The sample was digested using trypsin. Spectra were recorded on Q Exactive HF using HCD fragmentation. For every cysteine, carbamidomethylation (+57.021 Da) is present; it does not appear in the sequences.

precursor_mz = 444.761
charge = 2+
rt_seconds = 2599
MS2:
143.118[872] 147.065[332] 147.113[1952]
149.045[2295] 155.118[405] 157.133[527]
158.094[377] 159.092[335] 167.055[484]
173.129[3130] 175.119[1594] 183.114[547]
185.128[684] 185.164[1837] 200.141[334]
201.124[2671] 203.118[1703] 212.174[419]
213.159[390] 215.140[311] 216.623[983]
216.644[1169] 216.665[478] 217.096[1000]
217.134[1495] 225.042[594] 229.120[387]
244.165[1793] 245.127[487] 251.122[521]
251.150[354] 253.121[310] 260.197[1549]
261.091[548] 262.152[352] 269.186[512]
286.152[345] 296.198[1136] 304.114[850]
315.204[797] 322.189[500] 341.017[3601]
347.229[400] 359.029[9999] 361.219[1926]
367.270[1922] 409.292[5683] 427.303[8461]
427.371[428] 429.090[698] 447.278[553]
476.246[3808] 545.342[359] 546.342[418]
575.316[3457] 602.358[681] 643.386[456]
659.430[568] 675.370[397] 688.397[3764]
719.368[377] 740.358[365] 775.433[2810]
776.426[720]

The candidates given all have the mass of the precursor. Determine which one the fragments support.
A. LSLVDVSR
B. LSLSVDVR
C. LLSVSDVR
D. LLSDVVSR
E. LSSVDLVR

Answer: A
The counts of b and y ions that match are 8 for A, 5 for B, 4 for C, 5 for D and 4 for E.

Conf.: 99%
Matched peaks:
158.094 → y1-NH3
173.129 → a2
175.119 → y1
183.114 → b2-H2O
201.124 → b2
245.127 → y2-NH3
262.152 → y2
296.198 → b3-H2O
361.219 → y3
476.246 → y4
575.316 → y5
688.397 → y6
775.433 → y7